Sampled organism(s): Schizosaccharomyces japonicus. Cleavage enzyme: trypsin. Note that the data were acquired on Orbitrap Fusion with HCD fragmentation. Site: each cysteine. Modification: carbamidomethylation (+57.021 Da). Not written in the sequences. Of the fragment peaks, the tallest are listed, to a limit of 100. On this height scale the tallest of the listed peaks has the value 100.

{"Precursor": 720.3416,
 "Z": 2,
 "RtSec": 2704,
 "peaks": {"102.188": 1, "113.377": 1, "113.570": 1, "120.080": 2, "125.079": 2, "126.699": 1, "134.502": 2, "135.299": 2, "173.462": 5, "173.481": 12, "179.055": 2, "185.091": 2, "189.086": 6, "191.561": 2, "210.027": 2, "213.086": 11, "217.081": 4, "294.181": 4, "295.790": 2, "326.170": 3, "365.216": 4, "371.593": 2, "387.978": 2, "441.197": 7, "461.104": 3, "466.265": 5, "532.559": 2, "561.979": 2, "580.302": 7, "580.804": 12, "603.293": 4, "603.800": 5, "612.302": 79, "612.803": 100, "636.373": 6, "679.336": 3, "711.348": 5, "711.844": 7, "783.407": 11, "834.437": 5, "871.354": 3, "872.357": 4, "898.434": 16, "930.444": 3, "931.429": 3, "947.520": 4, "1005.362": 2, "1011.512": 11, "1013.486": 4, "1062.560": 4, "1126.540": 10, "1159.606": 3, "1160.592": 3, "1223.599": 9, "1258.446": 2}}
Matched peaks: 294.181 y2 +FK; 365.216 y3 +A; 466.265 y4 +T; 636.373 y6 +GL; 783.407 y7 +M(+15.99); 898.434 y8 +D; 1011.512 y9 +L; 1126.540 y10 +D; 1223.599 y11 +P; 612.302 y11++; 217.081 b2 +DT; 834.437 y8-CH4SO; 947.520 y9-CH4SO; 580.302 y11-CH4SO++; 603.293 y11-H2O++; 189.086 a2; 185.091 PD-CO internal; 213.086 PD internal; 326.170 PDL internal; 441.197 PDLD internal; 120.080 F immonium; 603.800 y11-H2O++ 13C; 612.803 y11++ 13C
Matches:
#1 DTPDLDM(+15.99)GLTAFK, 0.99
Elemental formula: C62H98N14O23S | Error: +2.5 ppm | Intensity explained: 75% | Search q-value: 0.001 | Order not shown by the fragments: D1-T2, G8-L9, F12-K13